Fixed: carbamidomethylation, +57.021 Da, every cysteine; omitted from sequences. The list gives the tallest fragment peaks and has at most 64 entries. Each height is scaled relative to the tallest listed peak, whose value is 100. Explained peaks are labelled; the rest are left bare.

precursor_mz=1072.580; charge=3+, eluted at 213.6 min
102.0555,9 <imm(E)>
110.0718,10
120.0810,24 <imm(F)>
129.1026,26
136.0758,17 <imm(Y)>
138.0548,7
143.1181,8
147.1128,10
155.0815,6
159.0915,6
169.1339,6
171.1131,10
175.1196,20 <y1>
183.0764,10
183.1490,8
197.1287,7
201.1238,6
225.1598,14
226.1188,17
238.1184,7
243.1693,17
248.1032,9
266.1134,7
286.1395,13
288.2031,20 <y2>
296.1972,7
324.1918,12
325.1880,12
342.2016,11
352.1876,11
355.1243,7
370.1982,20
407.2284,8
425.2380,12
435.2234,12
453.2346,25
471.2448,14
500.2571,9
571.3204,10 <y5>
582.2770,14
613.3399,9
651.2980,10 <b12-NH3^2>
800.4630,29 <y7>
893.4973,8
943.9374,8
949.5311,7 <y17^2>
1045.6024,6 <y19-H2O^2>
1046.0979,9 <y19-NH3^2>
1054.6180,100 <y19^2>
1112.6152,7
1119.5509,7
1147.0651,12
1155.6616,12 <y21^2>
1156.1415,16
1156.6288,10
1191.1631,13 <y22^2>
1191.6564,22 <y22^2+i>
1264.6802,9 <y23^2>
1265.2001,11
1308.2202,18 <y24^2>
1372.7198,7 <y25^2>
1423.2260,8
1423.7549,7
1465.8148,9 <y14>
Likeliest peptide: [Acetyl]-RTATESFASDPILYRPVAVALDTKGPEIR
Estimated confidence: very likely
Alternative assignments: none in contention
Modified residues: acetylation on the N-terminus; Calculated monoisotopic mass: 3214.6986 Da; Intensity explained: 42%; Protein: Pyruvate kinase PKM (PKM, P14618); Position in protein: 92-120; Taxon: Homo sapiens; Observed mass: 3214.718 Da; Residues the ladder does not order: R1-T4, S9-D10, P11-I12, L13-R15, P16-D22, T23-K24, G25-E27

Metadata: This one is from Homo sapiens. The sample: material: peripheral blood mononuclear cells; treatment: untreated control; extract: cytoplasmic proteins; method: LC-MS/MS, Q Exactive. Fragmentation | HCD.